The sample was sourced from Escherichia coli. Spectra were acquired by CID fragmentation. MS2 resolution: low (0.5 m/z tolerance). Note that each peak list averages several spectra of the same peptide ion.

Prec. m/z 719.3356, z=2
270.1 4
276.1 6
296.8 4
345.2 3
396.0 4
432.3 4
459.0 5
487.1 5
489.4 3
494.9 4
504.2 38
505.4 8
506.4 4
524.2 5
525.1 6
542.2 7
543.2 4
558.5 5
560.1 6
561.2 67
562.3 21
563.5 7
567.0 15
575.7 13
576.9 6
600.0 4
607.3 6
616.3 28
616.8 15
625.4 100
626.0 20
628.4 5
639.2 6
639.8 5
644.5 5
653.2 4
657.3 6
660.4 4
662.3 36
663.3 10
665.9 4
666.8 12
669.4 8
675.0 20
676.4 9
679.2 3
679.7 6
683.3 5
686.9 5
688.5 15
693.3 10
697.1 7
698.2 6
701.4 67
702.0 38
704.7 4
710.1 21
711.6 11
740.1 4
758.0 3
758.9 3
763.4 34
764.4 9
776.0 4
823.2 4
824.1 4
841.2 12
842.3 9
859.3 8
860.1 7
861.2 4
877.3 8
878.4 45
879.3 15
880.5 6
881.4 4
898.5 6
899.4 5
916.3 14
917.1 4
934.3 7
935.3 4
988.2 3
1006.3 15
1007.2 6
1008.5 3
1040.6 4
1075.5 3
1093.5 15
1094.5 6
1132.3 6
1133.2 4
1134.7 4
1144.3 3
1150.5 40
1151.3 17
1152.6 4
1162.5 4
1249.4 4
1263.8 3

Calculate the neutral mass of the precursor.
The calculation (m/z − 1.00728) × 2 returns 1436.657 Da.

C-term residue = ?
Arginine, i.e. R.

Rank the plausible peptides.
TSVGSQDTTGPMTR (confidence 0.99)

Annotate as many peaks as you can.
625.4 -> y12++, 561.2 -> y5, 878.4 -> y8, 1150.5 -> y11, 504.2 -> y4, 662.3 -> y6, 763.4 -> y7, 616.3 -> y12-H2O++, 562.3 -> y5 M+1, 1151.3 -> y11 M+1, 1093.5 -> y10, 1006.3 -> y9, 879.3 -> y8 M+1, 916.3 -> b10-H2O, 575.7 -> y11++, 663.3 -> y6 M+1, 764.4 -> y7 M+1, 505.4 -> y4 M+1, 859.3 -> b9-H2O, 877.3 -> b9, 934.3 -> b10, 542.2 -> b6-H2O, 276.1 -> y2, 1007.2 -> y9 M+1, 657.3 -> b7-H2O, 1094.5 -> y10 M+1, 270.1 -> b3-H2O, 935.3 -> b10 M+1, 1162.5 -> b12, 432.3 -> b5, 345.2 -> b4, 1075.5 -> y10-H2O

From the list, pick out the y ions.
y2, y4, y5, y6, y7, y8, y9, y10, y11 and y12.

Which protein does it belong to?
Aconitate hydratase B (acnB, P36683), residues 409 to 422.

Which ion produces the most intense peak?
The peak at m/z 625.4 is y12++: the last 12 residues (VGSQDTTGPMTR), charge 2+.

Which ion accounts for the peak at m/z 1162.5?
At m/z 1162.5 the ion is b12, which denotes the first 12 residues (TSVGSQDTTGPM), charge 1+.